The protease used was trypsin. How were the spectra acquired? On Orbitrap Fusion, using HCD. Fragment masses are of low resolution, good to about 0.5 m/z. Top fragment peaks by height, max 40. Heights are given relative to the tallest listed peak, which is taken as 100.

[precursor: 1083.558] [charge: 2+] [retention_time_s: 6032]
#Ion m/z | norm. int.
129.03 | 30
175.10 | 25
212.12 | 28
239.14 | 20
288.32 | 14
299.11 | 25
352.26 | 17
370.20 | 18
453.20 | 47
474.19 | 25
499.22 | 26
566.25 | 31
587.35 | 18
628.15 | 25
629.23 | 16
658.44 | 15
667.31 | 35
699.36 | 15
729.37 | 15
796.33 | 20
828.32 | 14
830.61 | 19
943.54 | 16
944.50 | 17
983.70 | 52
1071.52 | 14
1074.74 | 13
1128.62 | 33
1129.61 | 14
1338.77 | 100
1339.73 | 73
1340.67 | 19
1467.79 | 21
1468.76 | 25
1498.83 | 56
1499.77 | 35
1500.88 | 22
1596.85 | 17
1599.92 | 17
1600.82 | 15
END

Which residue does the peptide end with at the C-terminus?
Arginine, written R.

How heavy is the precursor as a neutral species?
The calculation (m/z − 1.00728) × 2 returns 2165.101 Da.

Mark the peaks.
{"175.10": "y1+", "288.32": "y2+", "474.19": "y4+", "587.35": "y5+", "658.44": "y6+", "729.37": "y7+", "830.61": "y8+", "943.54": "y9+", "1071.52": "y10+", "1128.62": "y11+", "1338.77": "y13+", "1467.79": "y14+", "1596.85": "y15+", "983.70": "y19++", "499.22": "b5+", "699.36": "b7+", "828.32": "b8+", "1074.74": "parent-H2O++", "1129.61": "y11+ iso1", "1339.73": "y13+ iso1"}

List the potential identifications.
* AEPNSAEEPLGQLTAALGELR (confident)

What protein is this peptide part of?
Fanconi anemia group A protein (FANCA, O15360), residues 641 to 661.